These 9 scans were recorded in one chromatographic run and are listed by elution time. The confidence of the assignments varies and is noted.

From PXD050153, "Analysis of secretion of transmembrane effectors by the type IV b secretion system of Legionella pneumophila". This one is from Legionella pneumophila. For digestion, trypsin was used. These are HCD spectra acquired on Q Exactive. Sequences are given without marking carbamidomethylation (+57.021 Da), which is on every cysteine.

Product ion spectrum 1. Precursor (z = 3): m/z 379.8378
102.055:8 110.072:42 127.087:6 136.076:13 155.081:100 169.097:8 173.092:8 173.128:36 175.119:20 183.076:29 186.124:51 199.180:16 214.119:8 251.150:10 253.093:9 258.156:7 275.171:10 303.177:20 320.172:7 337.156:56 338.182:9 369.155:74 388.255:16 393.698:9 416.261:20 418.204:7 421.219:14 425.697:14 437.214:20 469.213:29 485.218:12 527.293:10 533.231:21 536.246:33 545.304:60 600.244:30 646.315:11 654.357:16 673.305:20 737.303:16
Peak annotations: nothing assigned
Call: no reliable match

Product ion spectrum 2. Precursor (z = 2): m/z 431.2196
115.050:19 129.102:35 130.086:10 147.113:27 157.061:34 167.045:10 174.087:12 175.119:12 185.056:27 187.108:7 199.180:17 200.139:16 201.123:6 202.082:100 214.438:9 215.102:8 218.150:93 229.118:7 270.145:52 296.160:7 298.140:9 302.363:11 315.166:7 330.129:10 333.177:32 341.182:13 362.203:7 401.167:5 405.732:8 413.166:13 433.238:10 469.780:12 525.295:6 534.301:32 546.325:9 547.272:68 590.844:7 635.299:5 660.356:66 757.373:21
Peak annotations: b2 202.082 | y2 218.150 | y5 547.272 | y6 660.356 | y1-18 129.102 | y3 333.177 | b2-17 185.056 | y1 147.113 | y7-17 757.373 | y2-18 200.139 | b4-17 413.166 | a2 174.087 | internal-DVD 330.129 | y1-17 130.086 | b3-17 298.140 | internal-DV 215.102 | b3 315.166 | internal-LD 229.118 | internal-DV-28 187.108 | y2-17 201.123 | internal-DVDA 401.167
Call: SNLDVDAK (0.90)
Modified residues: none
Protein: Membrane protein insertase YidC (yidC, Q5ZR81)

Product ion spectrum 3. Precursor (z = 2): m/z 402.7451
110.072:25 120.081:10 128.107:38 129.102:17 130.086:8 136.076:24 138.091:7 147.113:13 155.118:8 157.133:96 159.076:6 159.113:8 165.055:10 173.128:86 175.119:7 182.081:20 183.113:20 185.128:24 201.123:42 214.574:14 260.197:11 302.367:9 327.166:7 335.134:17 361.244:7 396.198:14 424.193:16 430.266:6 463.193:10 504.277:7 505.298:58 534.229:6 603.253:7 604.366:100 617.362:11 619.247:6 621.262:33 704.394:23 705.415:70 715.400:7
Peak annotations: y6 604.366 | a2 173.128 | y7 705.415 | y5 505.298 | b2 201.123 | b2-18 183.113 | y1-18 129.102 | y1 147.113 | y2 260.197 | y1-17 130.086 | y3 361.244 | y4-18 430.266
Call: VTVGSTIK (0.95)
Modified residues: none

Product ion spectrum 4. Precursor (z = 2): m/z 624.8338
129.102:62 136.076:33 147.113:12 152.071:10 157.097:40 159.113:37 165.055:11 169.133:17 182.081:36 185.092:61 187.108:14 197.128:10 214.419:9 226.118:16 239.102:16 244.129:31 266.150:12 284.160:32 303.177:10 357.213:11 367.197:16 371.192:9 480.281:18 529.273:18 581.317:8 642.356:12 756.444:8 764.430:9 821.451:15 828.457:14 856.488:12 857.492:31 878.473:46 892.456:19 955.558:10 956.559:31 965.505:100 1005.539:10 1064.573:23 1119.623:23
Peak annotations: b2 244.129 | y8 892.456 | b2-18 226.118 | y8-64 828.457 | b3 357.213 | y9 1005.539
Call: DKISLVDGVM[+15.9949]R (0.55)
Likely also present: KYVTILPEQR [z=2] - y2 303.177 | y4 529.273 | y5 642.356 | y7 856.488 | y8 955.558

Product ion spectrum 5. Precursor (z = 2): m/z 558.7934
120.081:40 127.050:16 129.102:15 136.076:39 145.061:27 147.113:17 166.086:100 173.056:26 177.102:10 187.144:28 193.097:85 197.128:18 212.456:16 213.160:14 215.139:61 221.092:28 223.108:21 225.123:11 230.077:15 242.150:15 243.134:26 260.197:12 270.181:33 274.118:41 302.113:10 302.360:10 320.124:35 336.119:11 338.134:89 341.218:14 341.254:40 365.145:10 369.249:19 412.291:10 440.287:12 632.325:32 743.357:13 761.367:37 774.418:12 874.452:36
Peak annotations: a2 215.139 | y6 761.367 | y7 874.452 | y5 632.325 | b2 243.134 | y1 147.113 | y1-18 129.102 | y6-18 743.357 | y2 260.197 | b2-18 225.123
Call: ELLENEEIK (0.90)
Modified residues: none
Protein: Dot/Icm T4SS effector PpeB (ppeB, A0A128U062)

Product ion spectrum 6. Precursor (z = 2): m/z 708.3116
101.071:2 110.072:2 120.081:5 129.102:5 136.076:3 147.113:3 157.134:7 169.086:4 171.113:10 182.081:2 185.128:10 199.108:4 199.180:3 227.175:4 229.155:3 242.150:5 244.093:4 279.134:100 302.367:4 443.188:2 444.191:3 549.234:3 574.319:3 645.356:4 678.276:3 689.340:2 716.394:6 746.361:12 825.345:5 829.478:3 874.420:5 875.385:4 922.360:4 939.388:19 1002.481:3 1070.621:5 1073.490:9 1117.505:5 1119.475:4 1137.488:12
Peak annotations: nothing assigned
Call: no peptide assigned

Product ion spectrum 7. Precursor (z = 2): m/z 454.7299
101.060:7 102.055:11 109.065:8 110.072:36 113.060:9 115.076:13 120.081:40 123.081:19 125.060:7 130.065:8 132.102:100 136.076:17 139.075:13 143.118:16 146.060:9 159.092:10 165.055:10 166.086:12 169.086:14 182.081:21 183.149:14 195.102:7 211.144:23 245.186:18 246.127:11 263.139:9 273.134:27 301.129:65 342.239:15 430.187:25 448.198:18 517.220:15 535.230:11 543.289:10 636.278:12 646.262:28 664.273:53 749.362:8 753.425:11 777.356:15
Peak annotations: nothing assigned
Call: none found

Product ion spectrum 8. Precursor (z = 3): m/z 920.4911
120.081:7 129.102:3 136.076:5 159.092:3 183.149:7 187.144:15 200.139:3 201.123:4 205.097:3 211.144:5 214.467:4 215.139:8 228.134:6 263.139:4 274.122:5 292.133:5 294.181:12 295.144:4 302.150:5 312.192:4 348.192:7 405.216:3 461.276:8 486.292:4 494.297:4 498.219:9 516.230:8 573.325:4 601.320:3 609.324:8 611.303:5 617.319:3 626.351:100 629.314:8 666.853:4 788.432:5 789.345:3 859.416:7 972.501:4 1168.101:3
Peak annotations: a2 187.144 | b3-18 294.181 | b2 215.139 | y8 859.416 | b3 312.192 | y4 486.292 | y9 972.501 | y5 573.325 | y1-18 129.102 | y21(2+) 1168.101
Call: TIPLTVELM[+15.9949]HPAQVIQIGNDSPIEK (0.90)
Modified residues: oxidation on M9

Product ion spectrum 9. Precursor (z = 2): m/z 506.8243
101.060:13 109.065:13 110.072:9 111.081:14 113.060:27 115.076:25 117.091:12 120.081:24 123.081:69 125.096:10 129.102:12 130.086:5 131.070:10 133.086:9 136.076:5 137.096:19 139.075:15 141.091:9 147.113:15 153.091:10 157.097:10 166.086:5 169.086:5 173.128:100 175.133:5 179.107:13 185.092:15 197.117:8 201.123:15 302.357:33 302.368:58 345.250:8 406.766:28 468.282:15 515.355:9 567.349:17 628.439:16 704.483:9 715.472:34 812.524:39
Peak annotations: nothing assigned
Call: no peptide assigned